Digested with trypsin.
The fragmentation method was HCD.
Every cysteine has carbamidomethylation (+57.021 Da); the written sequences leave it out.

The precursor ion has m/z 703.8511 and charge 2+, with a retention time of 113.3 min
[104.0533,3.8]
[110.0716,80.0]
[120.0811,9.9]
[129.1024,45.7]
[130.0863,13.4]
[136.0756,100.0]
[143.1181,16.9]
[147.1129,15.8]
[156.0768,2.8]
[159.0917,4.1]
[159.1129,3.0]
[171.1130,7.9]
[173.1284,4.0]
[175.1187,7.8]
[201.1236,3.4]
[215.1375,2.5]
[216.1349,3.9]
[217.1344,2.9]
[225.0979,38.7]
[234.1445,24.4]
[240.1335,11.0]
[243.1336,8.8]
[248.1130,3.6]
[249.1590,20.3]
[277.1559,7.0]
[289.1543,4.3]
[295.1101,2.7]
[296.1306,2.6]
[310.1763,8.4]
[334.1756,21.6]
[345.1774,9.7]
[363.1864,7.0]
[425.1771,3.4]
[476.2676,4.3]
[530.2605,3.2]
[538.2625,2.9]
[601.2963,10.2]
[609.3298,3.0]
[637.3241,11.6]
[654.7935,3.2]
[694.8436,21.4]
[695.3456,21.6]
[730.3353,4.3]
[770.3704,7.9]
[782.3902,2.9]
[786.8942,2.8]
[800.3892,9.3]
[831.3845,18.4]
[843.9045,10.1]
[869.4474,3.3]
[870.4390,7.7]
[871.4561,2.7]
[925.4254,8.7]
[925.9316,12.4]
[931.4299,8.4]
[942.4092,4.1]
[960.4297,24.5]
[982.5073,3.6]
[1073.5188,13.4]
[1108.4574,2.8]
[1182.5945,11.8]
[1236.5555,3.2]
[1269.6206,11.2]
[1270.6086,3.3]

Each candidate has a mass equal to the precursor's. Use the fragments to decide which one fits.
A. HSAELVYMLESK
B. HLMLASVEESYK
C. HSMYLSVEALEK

A fits best. Matched ions (b and y): 15 for A, 3 for B and 4 for C.

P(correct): 99%
Ions assigned: immonium M (104.0533), immonium H (110.0716), y(1)-H2O (129.1024), y(1)-NH3 (130.0863), immonium Y (136.0756), y(1) (147.1129), internal-EL-CO (215.1375), y(2)-H2O (216.1349), b(2) (225.0979), y(2) (234.1445), internal-EL (243.1336), internal-YM (295.1101), b(3) (296.1306), y(3)-H2O (345.1774), y(3) (363.1864), b(4) (425.1771), y(4) (476.2676), b(5) (538.2625), a(6) (609.3298), b(6) (637.3241), p-H2O 2+ (694.8436), p-NH3 2+ (695.3456), y(6) (770.3704), b(7)-H2O (782.3902), b(7) (800.3892), y(7) (869.4474), b(8) (931.4299), y(10) (1182.5945), y(11) (1269.6206)